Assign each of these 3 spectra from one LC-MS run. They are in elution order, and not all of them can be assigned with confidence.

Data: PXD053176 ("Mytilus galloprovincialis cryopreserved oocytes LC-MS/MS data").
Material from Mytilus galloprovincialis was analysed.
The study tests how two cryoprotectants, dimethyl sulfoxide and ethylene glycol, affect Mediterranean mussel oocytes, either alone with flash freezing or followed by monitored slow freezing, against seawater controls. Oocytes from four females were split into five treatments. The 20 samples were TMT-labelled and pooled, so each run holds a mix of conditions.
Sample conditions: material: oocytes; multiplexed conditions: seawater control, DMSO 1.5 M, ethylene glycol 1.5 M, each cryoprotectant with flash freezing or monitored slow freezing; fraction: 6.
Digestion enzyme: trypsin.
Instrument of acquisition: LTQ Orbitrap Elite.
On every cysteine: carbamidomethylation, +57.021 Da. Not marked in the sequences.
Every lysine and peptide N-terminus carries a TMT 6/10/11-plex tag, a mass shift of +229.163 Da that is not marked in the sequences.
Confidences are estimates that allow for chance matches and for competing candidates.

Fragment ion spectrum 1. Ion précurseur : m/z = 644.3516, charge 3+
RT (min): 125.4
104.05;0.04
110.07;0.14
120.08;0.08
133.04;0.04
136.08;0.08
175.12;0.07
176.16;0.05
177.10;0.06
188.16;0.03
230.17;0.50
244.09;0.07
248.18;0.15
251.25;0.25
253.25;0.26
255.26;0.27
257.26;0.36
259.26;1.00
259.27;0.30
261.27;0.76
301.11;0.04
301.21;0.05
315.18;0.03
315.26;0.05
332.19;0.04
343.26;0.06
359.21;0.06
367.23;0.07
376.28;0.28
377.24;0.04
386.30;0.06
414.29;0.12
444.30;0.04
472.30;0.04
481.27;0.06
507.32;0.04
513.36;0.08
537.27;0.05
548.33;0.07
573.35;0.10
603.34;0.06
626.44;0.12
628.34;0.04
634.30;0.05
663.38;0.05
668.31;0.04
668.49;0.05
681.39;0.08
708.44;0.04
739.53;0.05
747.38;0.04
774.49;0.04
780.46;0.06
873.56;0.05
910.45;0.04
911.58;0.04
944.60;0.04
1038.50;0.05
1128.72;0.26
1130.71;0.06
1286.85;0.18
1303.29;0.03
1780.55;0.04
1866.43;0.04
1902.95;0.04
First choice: HNVTVIQYIGELCR
Conf.: 90%
Ions assigned: 230.17: cleaved tag, 110.07: H immonium, 681.39: b(4), 136.08: Y immonium, 175.12: y(1), 367.23: b(1), 481.27: b(2), 780.46: b(5), 663.38: b(4)-H2O, 634.30: y(5), 1038.50: y(8), 332.19: b(4)-H2O++, 910.45: y(7), 747.38: y(6), 133.04: C(cam) immonium

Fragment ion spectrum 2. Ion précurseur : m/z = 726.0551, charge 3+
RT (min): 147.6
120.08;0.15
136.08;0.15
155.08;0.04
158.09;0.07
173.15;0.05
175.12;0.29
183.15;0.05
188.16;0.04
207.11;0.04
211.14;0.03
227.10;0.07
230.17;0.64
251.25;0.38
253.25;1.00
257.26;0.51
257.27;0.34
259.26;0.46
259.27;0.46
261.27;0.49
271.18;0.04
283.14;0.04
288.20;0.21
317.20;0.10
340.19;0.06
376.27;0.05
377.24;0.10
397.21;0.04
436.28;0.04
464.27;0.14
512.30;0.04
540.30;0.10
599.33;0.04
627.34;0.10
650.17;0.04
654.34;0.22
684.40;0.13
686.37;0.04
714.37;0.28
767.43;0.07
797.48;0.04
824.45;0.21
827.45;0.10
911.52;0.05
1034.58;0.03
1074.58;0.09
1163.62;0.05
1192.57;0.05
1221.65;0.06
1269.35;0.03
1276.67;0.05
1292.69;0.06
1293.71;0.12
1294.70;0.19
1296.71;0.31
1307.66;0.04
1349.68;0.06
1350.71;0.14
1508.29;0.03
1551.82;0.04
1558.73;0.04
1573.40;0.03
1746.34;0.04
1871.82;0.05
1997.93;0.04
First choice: SFYSLPEFEEWKR
Conf.: 65%
Ions assigned: 230.17: cleaved tag, 175.12: y(1), 714.37: b(4), 120.08: F immonium, 136.08: Y immonium, 464.27: b(2), 627.34: b(3), 317.20: b(1), 827.45: b(5), 158.09: y(1)-NH3, 686.37: a(4), 599.33: a(3), 436.28: a(2)
Probably mixed in: FYNIGPIEIR [z=2] - 288.20: y(2), 540.30: b(2), 654.34: b(3), 684.40: y(6), 767.43: b(4), 797.48: y(7), 824.45: b(5), 1163.62: b(8)

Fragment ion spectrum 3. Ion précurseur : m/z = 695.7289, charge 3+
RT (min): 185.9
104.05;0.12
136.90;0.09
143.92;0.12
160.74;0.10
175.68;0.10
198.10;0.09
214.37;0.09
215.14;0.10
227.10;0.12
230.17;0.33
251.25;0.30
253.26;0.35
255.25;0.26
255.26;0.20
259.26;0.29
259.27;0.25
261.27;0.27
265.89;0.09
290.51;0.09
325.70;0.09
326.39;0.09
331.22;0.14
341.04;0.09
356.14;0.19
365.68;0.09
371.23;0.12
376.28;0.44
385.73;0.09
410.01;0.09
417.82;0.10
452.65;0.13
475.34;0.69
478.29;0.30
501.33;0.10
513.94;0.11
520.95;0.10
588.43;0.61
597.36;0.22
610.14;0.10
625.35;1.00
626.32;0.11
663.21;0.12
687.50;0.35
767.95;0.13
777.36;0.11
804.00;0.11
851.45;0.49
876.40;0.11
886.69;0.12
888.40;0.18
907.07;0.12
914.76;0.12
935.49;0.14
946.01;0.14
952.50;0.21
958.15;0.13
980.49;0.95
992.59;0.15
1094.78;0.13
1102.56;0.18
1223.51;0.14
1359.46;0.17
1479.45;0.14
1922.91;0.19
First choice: TFFPEEISSMVLVK
Conf.: 99%
Ions assigned: 625.35: b(3), 980.49: b(6), 475.34: y(2), 588.43: y(3), 851.45: b(5), 376.28: y(1), 687.50: y(4), 230.17: cleaved tag, 478.29: b(2), 597.36: a(3), 952.50: a(6), 356.14: int(PEE), 331.22: b(1), 227.10: int(PE), 104.05: M immonium